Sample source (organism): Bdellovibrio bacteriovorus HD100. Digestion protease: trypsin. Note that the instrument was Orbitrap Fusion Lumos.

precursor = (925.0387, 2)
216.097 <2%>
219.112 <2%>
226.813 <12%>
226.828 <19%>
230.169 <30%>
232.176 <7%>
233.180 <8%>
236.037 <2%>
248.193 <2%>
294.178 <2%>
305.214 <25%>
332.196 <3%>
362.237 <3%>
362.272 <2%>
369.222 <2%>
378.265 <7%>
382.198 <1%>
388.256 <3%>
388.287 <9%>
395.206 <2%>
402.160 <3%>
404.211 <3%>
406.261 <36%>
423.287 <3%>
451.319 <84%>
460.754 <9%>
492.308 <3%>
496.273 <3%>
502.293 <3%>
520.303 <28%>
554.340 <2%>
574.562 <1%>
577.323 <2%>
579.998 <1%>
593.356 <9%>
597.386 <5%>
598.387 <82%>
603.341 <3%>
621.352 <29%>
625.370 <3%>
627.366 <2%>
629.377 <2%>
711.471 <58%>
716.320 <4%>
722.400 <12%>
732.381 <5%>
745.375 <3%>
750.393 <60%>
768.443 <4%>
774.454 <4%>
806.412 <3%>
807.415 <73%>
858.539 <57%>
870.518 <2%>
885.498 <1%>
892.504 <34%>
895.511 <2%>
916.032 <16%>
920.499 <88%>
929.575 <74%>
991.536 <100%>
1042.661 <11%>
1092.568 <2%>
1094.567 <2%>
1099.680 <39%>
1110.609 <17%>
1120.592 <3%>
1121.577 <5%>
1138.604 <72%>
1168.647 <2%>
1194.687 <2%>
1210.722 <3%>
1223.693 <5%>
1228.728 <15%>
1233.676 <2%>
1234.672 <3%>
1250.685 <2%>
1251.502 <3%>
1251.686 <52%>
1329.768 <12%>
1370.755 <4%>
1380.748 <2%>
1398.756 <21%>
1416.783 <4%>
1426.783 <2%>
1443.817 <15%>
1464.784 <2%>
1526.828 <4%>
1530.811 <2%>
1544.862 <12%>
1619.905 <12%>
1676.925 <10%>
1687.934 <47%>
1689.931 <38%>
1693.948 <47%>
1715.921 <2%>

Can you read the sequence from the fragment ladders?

Given a precursor m/z of 925.0387 and a charge of 2+, the neutral mass equals 1848.063 Da.

From a start of water plus a proton (19.018), the y ions read from the C-terminal end:
y1 451.319: +432.301 = K(+304.21)
y2 598.387: +147.068 = F
y3 711.471: +113.084 = L/I
y4 858.539: +147.068 = F
y5 929.575: +71.036 = A
y6 1042.661: +113.086 = L/I
y7 1099.680: +57.019 = G
y8 1228.728: +129.048 = E
y9 1329.768: +101.040 = T
y10 1443.817: +114.049 = N
The whole peptide (MH+) lies 405.25 above the last y ion, matching T with the terminal +304.21

b ions in order from the N-terminus, measured from a proton (1.007):
b1 406.261: +405.254 = T with the terminal +304.21
b2 520.303: +114.042 = N
b3 621.352: +101.049 = T
b4 750.393: +129.041 = E
b5 807.415: +57.022 = G
b6 920.499: +113.084 = L/I
b7 991.536: +71.037 = A
b8 1138.604: +147.068 = F
b9 1251.686: +113.082 = L/I
b10 1398.756: +147.070 = F
Delta (MH+ - H2O - last b): 432.30 = K(+304.21)

Assigned peptide (tmtpro)-TNTEGIAFLFK(tmtpro), theoretical mass 1848.064 Da. The mass differences alone cannot distinguish L from I.

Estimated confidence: 0.99
Marked peaks: int NT = 216.097, int AF = 219.112, intact tag = 305.214, int IAF = 332.196, a1 = 378.265, int NTEG = 402.160, b1 = 406.261, y1 = 451.319, a2 = 492.308, b2-H2O = 502.293, b2 = 520.303, a3 = 593.356, y2 = 598.387, b3-H2O = 603.341, b3 = 621.352, y3 = 711.471, a4 = 722.400, b4-H2O = 732.381, b4 = 750.393, b5 = 807.415, y4 = 858.539, a6 = 892.504, precursor-H2O^2 = 916.032, b6 = 920.499, y5 = 929.575, b7 = 991.536, y6 = 1042.661, y7 = 1099.680, a8 = 1110.609, b8-H2O = 1120.592, b8-NH3 = 1121.577, b8 = 1138.604, y8-H2O = 1210.722, a9 = 1223.693, y8 = 1228.728, b9-H2O = 1233.676, b9-NH3 = 1234.672, b9 = 1251.686, y9 = 1329.768, a10 = 1370.755, b10-H2O = 1380.748, b10 = 1398.756, y10-NH3 = 1426.783, y10 = 1443.817